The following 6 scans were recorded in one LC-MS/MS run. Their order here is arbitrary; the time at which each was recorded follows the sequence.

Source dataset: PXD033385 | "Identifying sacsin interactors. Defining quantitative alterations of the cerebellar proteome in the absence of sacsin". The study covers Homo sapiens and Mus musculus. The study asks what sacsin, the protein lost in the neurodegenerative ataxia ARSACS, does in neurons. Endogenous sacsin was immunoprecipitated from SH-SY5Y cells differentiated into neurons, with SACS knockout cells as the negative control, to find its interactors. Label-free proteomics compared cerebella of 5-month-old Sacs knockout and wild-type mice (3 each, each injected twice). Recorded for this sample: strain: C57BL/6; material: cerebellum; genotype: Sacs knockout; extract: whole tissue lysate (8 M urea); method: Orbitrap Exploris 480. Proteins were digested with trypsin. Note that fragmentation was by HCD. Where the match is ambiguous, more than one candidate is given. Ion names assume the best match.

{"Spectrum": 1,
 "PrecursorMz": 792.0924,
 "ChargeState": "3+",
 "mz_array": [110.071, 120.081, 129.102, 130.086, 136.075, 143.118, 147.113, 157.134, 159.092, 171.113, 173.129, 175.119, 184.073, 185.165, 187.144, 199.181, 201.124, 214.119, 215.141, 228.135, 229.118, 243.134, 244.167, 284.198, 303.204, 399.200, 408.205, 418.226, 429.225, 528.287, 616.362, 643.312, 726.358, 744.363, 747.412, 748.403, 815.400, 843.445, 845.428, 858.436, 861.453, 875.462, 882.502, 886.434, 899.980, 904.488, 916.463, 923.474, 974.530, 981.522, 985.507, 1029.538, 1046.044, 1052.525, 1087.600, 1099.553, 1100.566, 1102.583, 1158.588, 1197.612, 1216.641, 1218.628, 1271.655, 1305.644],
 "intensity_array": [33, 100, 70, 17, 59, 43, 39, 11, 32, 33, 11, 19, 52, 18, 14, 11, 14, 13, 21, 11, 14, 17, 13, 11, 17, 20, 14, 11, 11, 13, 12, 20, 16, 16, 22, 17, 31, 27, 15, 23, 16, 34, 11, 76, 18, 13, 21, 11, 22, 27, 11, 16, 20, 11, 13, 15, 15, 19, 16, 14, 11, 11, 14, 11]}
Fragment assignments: [(129.102, "y1-18"), (130.086, "y1-17"), (136.075, "imm(Y)"), (143.118, "a2"), (147.113, "y1"), (171.113, "b2"), (284.198, "b3"), (748.403, "y14-18^2"), (843.445, "y16^2"), (845.428, "y8"), (899.980, "y17^2"), (916.463, "y9"), (981.522, "y18^2"), (1029.538, "y10"), (1046.044, "y19^2"), (1102.583, "y20^2"), (1158.588, "y11"), (1271.655, "y12")]
Proposed peptides: {"AVLEYLTAEILELAGNAARDNK": "99%"}
RT (min): 74.2

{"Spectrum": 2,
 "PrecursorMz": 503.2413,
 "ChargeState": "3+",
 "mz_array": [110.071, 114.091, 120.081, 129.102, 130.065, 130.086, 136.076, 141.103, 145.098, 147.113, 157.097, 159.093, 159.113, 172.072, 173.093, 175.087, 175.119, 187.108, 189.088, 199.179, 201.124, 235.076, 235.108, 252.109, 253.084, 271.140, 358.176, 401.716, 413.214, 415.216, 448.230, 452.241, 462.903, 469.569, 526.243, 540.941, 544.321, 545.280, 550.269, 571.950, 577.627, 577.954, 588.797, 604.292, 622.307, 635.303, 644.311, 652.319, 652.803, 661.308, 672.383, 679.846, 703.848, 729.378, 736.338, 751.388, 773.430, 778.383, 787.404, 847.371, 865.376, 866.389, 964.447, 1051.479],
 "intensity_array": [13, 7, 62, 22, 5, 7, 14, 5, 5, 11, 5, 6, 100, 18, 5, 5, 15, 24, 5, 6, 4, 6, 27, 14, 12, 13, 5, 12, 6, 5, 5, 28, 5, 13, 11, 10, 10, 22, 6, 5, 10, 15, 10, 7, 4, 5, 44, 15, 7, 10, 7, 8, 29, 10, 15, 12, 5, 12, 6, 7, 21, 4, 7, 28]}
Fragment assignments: [(110.071, "imm(H)"), (129.102, "y1-18"), (130.086, "y1-17"), (147.113, "y1"), (159.113, "a2"), (187.108, "b2"), (271.140, "internal VNG"), (358.176, "b4"), (413.214, "y3"), (415.216, "internal VSVE"), (526.243, "y9^2"), (550.269, "y4"), (604.292, "y11^2"), (652.803, "y12-17^2"), (661.308, "y12^2"), (736.338, "y6"), (847.371, "y7-18"), (865.376, "y7"), (964.447, "y8"), (1051.479, "y9")]
Proposed peptides: {"SVNGVSVEGEHHEK": "99%"}
RT (min): 28.8

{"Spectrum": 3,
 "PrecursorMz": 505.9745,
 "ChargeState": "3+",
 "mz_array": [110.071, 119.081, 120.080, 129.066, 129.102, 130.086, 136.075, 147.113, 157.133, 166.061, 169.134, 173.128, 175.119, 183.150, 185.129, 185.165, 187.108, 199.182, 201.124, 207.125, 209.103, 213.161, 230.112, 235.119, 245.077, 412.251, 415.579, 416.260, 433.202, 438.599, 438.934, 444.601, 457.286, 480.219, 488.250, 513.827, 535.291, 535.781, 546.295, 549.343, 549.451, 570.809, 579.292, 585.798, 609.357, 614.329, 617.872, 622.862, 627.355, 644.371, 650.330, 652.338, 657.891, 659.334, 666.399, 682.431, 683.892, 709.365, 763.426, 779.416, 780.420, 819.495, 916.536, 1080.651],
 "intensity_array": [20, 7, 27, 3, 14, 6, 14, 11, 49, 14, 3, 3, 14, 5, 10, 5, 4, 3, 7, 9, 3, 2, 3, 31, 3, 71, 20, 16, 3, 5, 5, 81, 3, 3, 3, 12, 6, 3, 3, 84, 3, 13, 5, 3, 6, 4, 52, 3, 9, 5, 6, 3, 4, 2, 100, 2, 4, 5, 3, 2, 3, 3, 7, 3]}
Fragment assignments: [(110.071, "imm(H)"), (129.066, "internal AG"), (157.133, "a2"), (175.119, "y1"), (185.129, "b2"), (207.125, "internal PH-28"), (209.103, "internal HA"), (235.119, "internal PH"), (412.251, "y11^3"), (416.260, "y4"), (444.601, "y12^3"), (457.286, "y8^2"), (513.827, "y9^2"), (549.343, "y10^2"), (609.357, "y11-17^2"), (617.872, "y11^2"), (644.371, "y6"), (657.891, "y12-17^2"), (666.399, "y12^2"), (1080.651, "y10-17")]
Proposed peptides: {"ALPHAILRLDLAGR": "99%"}
RT (min): 47.9

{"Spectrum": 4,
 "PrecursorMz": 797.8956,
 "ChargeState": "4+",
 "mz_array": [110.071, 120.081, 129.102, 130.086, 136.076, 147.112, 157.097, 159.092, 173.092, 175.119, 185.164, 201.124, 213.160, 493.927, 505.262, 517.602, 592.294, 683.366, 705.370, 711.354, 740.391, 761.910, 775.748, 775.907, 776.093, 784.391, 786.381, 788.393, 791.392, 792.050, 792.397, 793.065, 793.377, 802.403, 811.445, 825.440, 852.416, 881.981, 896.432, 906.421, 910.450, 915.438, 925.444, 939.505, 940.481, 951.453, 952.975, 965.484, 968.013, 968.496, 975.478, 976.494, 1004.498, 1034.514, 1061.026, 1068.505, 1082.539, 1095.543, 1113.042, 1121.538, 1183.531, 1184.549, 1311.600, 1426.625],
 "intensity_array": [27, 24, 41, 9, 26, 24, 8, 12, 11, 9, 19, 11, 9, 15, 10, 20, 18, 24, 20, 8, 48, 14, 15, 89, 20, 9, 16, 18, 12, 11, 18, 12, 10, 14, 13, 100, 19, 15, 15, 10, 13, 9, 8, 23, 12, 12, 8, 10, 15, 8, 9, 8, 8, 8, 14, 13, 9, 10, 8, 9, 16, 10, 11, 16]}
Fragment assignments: [(129.102, "y1-18"), (130.086, "y1-17"), (147.112, "y1"), (173.092, "internal TA"), (185.164, "internal VL-28"), (201.124, "y2-17"), (213.160, "internal VL"), (493.927, "b14^3"), (505.262, "y5"), (517.602, "b15^3"), (592.294, "y6"), (683.366, "b13^2"), (705.370, "y7"), (740.391, "b14^2"), (775.907, "b15^2"), (825.440, "b16^2"), (852.416, "y8"), (881.981, "b17^2"), (939.505, "b18^2"), (965.484, "y9"), (968.013, "b19^2"), (1061.026, "b21^2"), (1068.505, "y10"), (1183.531, "y11"), (1311.600, "y13"), (1426.625, "y14")]
Proposed peptides: {"KPRPTRAEGSDVANAVLDGADCIM[Oxidation]LSGETAK": "99%"}
RT (min): 52.6

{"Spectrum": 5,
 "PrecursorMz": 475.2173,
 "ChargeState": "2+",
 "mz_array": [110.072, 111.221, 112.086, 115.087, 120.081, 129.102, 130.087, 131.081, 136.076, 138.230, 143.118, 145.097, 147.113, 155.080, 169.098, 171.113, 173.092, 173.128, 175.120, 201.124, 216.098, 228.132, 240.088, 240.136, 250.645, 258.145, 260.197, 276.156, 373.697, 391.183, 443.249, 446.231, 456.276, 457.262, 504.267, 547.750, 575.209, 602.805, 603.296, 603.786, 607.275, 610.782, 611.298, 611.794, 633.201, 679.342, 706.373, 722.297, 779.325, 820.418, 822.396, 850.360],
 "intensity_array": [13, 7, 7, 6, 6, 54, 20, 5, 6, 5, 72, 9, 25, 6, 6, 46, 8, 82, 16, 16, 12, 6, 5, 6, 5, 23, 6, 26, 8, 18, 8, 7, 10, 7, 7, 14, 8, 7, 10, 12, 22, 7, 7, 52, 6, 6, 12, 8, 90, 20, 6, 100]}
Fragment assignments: [(129.102, "y1-18"), (130.087, "y1-17"), (143.118, "a2"), (147.113, "y1"), (171.113, "b2"), (228.132, "b3"), (258.145, "y2-18"), (276.156, "y2"), (391.183, "y3"), (504.267, "y4"), (607.275, "y5"), (722.297, "y6"), (779.325, "y7"), (850.360, "y8")]
Proposed peptides: {"VAGDCLDEK": "99%"}
RT (min): 18.9

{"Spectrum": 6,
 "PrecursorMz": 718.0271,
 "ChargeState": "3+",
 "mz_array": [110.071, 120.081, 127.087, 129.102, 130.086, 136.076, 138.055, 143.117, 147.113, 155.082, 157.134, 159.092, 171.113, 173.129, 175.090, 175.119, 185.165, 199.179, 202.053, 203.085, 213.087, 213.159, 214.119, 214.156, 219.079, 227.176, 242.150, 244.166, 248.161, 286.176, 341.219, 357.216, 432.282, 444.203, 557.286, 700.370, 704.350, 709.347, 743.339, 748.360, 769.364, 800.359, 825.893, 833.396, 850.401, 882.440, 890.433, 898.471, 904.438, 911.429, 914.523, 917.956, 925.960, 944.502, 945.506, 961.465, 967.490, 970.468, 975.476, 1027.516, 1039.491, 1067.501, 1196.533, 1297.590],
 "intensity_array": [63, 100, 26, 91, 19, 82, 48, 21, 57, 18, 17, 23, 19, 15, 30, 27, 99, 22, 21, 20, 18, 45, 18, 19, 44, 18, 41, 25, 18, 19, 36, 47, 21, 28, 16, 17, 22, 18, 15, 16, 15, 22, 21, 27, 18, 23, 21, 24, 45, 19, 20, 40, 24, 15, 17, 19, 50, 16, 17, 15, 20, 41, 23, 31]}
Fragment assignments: [(110.071, "imm(H)"), (120.081, "imm(F)"), (129.102, "y1-18"), (130.086, "y1-17"), (136.076, "imm(Y)"), (147.113, "y1"), (185.165, "a2"), (213.159, "b2"), (214.119, "internal VN"), (214.156, "internal LQ-28"), (242.150, "internal LQ"), (341.219, "b3"), (444.203, "y3"), (557.286, "y4"), (704.350, "y5"), (743.339, "y12^2"), (800.359, "y13^2"), (833.396, "y6"), (904.438, "y7"), (961.465, "y16-18^2"), (970.468, "y16^2"), (1067.501, "y8"), (1196.533, "y9"), (1297.590, "y10")]
Proposed peptides: {"VLQLVNSTTEYAEFLHC[Carbamidomethyl]K": "99%"}
RT (min): 61.9